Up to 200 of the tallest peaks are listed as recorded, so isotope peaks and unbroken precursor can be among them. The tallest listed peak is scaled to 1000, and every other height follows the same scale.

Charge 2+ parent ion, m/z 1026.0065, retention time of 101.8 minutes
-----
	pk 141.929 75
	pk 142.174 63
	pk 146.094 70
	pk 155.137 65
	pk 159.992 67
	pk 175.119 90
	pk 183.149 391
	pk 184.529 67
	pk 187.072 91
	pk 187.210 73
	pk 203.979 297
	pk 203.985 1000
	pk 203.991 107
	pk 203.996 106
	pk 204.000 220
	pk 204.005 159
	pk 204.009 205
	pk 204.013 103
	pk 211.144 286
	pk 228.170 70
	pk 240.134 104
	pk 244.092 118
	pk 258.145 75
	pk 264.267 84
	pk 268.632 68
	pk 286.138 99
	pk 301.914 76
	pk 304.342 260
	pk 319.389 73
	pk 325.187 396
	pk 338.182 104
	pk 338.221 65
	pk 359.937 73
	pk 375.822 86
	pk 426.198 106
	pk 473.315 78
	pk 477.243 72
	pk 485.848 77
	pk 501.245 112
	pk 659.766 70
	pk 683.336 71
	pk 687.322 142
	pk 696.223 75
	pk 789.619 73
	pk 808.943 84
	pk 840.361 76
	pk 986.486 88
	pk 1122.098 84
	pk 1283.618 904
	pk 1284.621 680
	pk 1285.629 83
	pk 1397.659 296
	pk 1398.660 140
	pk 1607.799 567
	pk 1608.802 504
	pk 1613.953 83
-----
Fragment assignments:
ion	m/z
y1	175.119
y2	338.182
y3	501.245
y4	687.322
y6	986.486
y9	1283.618
y10	1397.659
y12	1607.799
b3	258.145
b3-18	240.134
b5-18	426.198
int(VGE)	286.138
int(PIN)	325.187
y9 isotope	1284.621
y9 2nd isotope	1285.629
y10 isotope	1398.660
y12 isotope	1608.802
Peptide candidates: {"GTVGEPINPEAWLWYYR": "near certain, 99%"}
Explained intensity: 46%
Backbone bonds with an ion: 9 of 16
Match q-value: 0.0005
Measured neutral mass: 2049.998 Da
Order taken from the database: G1-V3, G4-E5, P6-I7, P9-A11, W12-L13

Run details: Digestion: trypsin. These spectra were measured on Q Exactive.